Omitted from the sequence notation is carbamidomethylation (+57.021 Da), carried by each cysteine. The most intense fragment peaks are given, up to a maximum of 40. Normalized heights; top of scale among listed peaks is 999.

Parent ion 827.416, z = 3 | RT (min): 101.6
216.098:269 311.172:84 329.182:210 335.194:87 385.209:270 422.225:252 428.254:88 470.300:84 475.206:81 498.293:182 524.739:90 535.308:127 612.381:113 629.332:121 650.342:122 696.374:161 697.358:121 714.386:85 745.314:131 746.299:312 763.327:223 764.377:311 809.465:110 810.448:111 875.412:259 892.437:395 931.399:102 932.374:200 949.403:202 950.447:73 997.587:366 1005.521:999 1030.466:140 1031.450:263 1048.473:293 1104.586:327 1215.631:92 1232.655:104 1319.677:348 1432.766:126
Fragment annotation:
ion	m/z
y3+ +STK	335.194
y4+ +S	422.225
y5+ +I	535.308
y6+ +D	650.342
y7+ +N	764.377
y8+ +Q	892.437
y9+ +I	1005.521
y10+ +V	1104.586
y11+ +Q	1232.655
y12+ +S	1319.677
y13+ +I	1432.766
b6+	763.327
b7+ +W	949.403
b8+ +V	1048.473
y8-NH3+	875.412
y11-NH3+	1215.631
b6-H2O+	745.314
b6-NH3+	746.299
b7-H2O+	931.399
b7-NH3+	932.374
b8-H2O+	1030.466
b8-NH3+	1031.450
internal-SQ	216.098
internal-ISQ-H2O	311.172
internal-ISQ	329.182
Candidate: QYEDNIWVISQVIQNDISSTK
Probability: 0.99
Calculated mass: 2479.2231 Da; Matched intensity: 74%; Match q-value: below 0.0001; From protein: Nicotinamide-nucleotide adenylyltransferase (SMACR_06194, A0A8S8ZVB4); Residues: 222-242; Precursor neutral mass: 2479.226 Da

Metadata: Taxonomy: Sordaria macrospora. Sample conditions: strain: R19027 (wild type); genotype: wild type; genome: PRJNA391581; material: mycelium; time: 7 days; medium: BMM liquid medium; method: trypsin digestion, pH 8. Digestion of the proteins employed trypsin.